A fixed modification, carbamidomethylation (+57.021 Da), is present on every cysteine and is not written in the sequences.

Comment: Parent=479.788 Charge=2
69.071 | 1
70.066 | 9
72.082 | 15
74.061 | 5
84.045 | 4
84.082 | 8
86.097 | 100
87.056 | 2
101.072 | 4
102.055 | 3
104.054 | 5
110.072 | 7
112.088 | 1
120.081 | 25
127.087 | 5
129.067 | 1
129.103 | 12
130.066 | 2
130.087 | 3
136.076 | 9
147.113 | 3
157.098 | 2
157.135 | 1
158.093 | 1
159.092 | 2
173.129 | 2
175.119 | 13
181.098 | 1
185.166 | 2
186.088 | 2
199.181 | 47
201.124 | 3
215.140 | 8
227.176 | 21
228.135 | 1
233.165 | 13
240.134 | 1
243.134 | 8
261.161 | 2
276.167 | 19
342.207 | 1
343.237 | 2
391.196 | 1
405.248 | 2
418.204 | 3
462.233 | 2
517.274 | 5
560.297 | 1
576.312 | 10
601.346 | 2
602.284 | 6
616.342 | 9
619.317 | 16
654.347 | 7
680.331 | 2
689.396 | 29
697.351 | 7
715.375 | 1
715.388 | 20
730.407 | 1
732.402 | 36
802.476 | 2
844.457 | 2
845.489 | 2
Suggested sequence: IIIGK[+43.0058]DTR
Estimated confidence: 90%
Modified residues: carbamylation on K5
Calculated monoisotopic mass: 957.5607 Da
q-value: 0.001
Precursor neutral mass: 957.561 Da
Peak annotations:
m/z 74.061: T immonium
m/z 86.097: L/I immonium
m/z 112.088: R-NH3 immonium
m/z 158.093: y1-NH3
m/z 175.119: y1
m/z 199.181: a2
m/z 227.176: b2
m/z 276.167: y2
m/z 342.207: b6(2+)
m/z 391.196: y3
m/z 619.317: y5
m/z 715.375: y6-NH3
m/z 732.402: y6
m/z 845.489: y7

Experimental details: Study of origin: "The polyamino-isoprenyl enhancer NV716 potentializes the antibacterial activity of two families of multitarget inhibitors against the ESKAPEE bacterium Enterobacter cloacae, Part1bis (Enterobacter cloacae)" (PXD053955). Species: Enterobacter cloacae. Conditions of this sample: strain: ATCC 23355; material: cell lysate; extract: streptavidin enrichment of click-labelled proteins. The protease used was trypsin. MS instrument: Q Exactive Plus. Processing: isotope clusters collapsed and converted to charge 1; other peaks left as measured.